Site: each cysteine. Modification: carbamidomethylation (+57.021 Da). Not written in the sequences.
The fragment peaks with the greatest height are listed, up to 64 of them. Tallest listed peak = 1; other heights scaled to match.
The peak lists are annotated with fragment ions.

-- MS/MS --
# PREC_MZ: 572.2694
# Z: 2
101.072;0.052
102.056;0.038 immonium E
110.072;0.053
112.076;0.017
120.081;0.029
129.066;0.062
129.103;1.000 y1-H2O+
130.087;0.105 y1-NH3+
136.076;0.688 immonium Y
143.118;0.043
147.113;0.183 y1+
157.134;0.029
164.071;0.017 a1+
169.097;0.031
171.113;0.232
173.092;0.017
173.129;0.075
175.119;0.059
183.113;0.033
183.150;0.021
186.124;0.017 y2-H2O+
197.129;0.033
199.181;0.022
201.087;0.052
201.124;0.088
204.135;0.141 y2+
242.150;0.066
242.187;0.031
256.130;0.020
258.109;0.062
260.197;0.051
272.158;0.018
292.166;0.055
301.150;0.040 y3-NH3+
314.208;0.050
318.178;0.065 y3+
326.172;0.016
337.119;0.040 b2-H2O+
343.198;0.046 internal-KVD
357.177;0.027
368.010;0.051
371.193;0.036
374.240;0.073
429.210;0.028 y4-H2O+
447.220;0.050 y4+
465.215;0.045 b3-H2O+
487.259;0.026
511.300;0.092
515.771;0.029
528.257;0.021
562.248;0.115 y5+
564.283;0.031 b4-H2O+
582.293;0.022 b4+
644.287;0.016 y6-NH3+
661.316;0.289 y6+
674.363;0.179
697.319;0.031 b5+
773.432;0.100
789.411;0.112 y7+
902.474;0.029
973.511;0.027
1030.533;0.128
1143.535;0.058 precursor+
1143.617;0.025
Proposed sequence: (+27.99)-YYKVDENGK, 0.85
Mods: formylation on the N-terminus; Chemical formula: C51H74N12O18; Monoisotopic mass: 1142.5244 Da; Explained intensity: 60%; Protein match: Ubiquitin-ribosomal protein eS31 fusion protein (Rps27a, P62983); Residues: 105-113; Neutral mass: 1142.524 Da; Order taken from the database: Y1-Y2

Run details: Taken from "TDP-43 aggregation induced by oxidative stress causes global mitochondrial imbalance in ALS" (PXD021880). The sample under study is from Mus musculus. Enzyme used for proteolysis: trypsin. Acquisition instrument: Q Exactive HF. Where isotope peaks gave a fragment's charge, it was converted to its singly charged m/z.